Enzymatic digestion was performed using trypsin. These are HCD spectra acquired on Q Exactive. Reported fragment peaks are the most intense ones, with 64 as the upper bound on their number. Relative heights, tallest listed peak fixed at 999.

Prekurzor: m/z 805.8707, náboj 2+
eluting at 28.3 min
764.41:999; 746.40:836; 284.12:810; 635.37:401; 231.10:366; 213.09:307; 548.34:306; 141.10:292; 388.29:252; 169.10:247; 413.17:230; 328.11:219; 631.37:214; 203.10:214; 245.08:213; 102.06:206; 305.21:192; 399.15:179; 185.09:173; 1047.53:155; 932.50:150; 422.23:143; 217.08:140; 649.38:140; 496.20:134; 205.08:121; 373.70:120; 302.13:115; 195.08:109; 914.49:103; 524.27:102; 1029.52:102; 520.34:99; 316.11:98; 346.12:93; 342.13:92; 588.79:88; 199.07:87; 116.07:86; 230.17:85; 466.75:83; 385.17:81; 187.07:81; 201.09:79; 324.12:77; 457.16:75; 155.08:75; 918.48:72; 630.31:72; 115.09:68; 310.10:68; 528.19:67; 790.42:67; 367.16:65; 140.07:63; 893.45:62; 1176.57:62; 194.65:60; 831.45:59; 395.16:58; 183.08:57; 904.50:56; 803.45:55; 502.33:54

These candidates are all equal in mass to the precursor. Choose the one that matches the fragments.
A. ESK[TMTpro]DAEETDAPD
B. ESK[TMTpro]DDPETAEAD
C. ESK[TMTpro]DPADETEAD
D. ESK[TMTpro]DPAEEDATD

Chosen: C (ESK[TMTpro]DPADETEAD). Matching the b and y ions to the spectrum gives 5 for A, 4 for B, 10 for C and 5 for D.

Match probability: 0.99
Identified fragments:
764.41  b4
746.40  b4-H2O
284.12  internal DPA
635.37  internal SK[TMTpro]D
413.17  internal PADE
328.11  internal DET-H2O
631.37  b3-H2O
102.06  a1
305.21  tag ion
399.15  internal DPAD
1047.53  b7
932.50  b6
217.08  b2
649.38  b3
205.08  y2
302.13  internal TEA
914.49  b6-H2O
524.27  b7²⁺
1029.52  b7-H2O
316.11  y3-H2O
346.12  internal DET
588.79  b8²⁺
199.07  b2-H2O
466.75  b6²⁺
187.07  y2-H2O
630.31  b9-H2O²⁺
1176.57  b8
904.50  a6